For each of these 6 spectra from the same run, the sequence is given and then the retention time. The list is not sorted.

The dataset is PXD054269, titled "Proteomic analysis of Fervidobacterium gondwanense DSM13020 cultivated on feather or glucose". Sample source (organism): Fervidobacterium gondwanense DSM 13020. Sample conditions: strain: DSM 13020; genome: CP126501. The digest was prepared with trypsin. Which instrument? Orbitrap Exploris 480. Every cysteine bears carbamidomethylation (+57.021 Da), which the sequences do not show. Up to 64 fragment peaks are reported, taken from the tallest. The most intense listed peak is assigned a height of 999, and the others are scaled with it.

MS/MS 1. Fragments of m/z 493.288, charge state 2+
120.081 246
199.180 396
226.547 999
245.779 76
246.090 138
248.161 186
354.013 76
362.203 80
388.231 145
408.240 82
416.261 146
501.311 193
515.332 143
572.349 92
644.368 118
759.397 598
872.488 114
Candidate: LLDEVGIAR (very high)
Interpreted peaks:
120.081 246 ?
199.180 396 a2
226.547 999 ?
245.779 76 ?
246.090 138 ?
248.161 186 ?
354.013 76 ?
362.203 80 ?
388.231 145 ?
408.240 82 ?
416.261 146 y4
501.311 193 ?
515.332 143 y5
572.349 92 ?
644.368 118 y6
759.397 598 y7
872.488 114 y8
Recorded at 51.1 min

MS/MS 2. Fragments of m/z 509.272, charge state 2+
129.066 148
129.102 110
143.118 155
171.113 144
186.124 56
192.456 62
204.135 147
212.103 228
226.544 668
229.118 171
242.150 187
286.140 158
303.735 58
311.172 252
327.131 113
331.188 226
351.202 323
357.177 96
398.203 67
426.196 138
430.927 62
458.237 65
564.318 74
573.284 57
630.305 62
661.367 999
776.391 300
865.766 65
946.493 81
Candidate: AGLDPNVFGK (very high)
Interpreted peaks:
129.066 148 b2
129.102 110 y1-H2O
143.118 155 int. GL-CO
171.113 144 int. GL
186.124 56 y2-H2O
192.456 62 ?
204.135 147 y2
212.103 228 int. PN
226.544 668 ?
229.118 171 int. LD
242.150 187 b3
286.140 158 int. GLD
303.735 58 ?
311.172 252 int. PNV
327.131 113 int. DPN
331.188 226 y6²⁺
351.202 323 y3
357.177 96 b4
398.203 67 ?
426.196 138 int. DPNV
430.927 62 ?
458.237 65 int. PNVF
564.318 74 y5
573.284 57 ?
630.305 62 ?
661.367 999 y6
776.391 300 y7
865.766 65 ?
946.493 81 y9
Recorded at 54.9 min

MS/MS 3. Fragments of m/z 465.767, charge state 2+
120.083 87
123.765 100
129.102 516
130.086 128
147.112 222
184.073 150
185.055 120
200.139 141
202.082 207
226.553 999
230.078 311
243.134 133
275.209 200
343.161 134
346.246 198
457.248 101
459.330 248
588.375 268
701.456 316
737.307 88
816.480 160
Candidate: NDLELAKK (very high)
Interpreted peaks:
120.083 87 ?
123.765 100 ?
129.102 516 y1-H2O
130.086 128 y1-NH3
147.112 222 y1
184.073 150 ?
185.055 120 ?
200.139 141 int. AK
202.082 207 a2
226.553 999 ?
230.078 311 b2
243.134 133 int. LE
275.209 200 y2
343.161 134 b3
346.246 198 y3
457.248 101 precursor-NH3²⁺
459.330 248 y4
588.375 268 y5
701.456 316 y6
737.307 88 ?
816.480 160 y7
Recorded at 17.5 min

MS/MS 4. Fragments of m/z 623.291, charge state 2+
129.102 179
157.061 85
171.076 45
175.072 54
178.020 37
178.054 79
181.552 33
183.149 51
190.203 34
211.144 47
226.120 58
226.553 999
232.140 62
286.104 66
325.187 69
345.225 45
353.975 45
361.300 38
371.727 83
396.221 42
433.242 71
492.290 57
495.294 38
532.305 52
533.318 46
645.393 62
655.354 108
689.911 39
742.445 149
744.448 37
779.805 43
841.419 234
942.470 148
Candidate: SSETGEYFIGR (very high)
Interpreted peaks:
129.102 179 ?
157.061 85 b2-H2O
171.076 45 ?
175.072 54 b2
178.020 37 ?
178.054 79 ?
181.552 33 ?
183.149 51 ?
190.203 34 ?
211.144 47 ?
226.120 58 ?
226.553 999 ?
232.140 62 y2
286.104 66 b3-H2O
325.187 69 ?
345.225 45 y3
353.975 45 ?
361.300 38 ?
371.727 83 ?
396.221 42 ?
433.242 71 ?
492.290 57 y4
495.294 38 ?
532.305 52 ?
533.318 46 ?
645.393 62 ?
655.354 108 y5
689.911 39 ?
742.445 149 ?
744.448 37 ?
779.805 43 ?
841.419 234 y7
942.470 148 y8
Likely interfering peptide: KVPQVAVTSTNPLVTQGK [z=3] - y4 433.24 | y5 532.31 | y6 645.39 | y7 742.45
Recorded at 45.6 min

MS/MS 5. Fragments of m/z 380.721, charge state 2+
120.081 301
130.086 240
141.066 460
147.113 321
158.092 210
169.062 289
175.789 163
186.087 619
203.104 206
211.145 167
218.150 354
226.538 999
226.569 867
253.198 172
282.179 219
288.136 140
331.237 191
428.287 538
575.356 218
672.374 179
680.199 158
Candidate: ANFPLAK (very high)
Interpreted peaks:
120.081 301 immonium F
130.086 240 y1-NH3
141.066 460 ?
147.113 321 y1
158.092 210 a2
169.062 289 b2-NH3
175.789 163 ?
186.087 619 b2
203.104 206 ?
211.145 167 int. PL
218.150 354 y2
226.538 999 ?
226.569 867 ?
253.198 172 ?
282.179 219 int. PLA
288.136 140 ?
331.237 191 y3
428.287 538 y4
575.356 218 y5
672.374 179 y6-NH3
680.199 158 ?
Recorded at 33.1 min

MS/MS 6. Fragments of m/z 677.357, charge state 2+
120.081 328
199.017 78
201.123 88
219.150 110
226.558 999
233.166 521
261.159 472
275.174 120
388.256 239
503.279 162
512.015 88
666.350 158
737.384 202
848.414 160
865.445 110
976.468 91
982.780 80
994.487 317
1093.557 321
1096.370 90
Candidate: IFVEQAYDLGAK (very high)
Interpreted peaks:
120.081 328 immonium F
199.017 78 ?
201.123 88 y2-NH3
219.150 110 ?
226.558 999 ?
233.166 521 a2
261.159 472 b2
275.174 120 y3
388.256 239 y4
503.279 162 y5
512.015 88 ?
666.350 158 y6
737.384 202 y7
848.414 160 y8-NH3
865.445 110 y8
976.468 91 y9-H2O
982.780 80 ?
994.487 317 y9
1093.557 321 y10
1096.370 90 ?
Recorded at 63.1 min